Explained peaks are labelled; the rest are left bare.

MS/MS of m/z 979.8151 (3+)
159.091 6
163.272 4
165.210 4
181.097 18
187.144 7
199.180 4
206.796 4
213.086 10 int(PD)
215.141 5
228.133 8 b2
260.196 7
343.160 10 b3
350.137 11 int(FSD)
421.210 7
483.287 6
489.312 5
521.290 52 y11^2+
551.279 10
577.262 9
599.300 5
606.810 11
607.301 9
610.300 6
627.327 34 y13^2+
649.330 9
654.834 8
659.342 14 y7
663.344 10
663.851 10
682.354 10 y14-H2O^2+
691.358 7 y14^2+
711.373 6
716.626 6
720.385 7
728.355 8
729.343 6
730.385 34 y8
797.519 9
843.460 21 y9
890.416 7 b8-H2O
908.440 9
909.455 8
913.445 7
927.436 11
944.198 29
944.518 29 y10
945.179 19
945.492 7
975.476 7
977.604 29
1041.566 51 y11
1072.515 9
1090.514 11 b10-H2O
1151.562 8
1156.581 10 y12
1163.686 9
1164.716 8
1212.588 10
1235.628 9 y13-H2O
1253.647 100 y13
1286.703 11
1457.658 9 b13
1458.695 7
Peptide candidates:
  LNDMGLTYTVFSDVQPDPTLANAQAGAK	90%
Mods: none
Monoisotopic mass: 2936.4226 Da
Precursor error: +0.3 ppm
Share of listed intensity explained: 52%
Backbone bonds with an ion: 11 of 27
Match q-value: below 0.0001
Protein: Aldehyde-alcohol dehydrogenase (adhE, A0ABV1D561)
Protein positions: 511-538
Protein's organism: Enterocloster hominis
Measured neutral mass: 2936.423 Da

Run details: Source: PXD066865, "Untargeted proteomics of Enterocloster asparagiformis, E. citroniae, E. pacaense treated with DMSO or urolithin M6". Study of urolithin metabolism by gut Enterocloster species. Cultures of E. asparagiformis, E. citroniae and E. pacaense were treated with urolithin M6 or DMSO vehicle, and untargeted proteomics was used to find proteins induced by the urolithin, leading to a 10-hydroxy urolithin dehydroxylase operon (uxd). Conditions of this sample: material: cell lysate; treatment: vehicle (DMSO); time: 4 h. Peptides were produced with trypsin as the protease. Instrument = Orbitrap Fusion.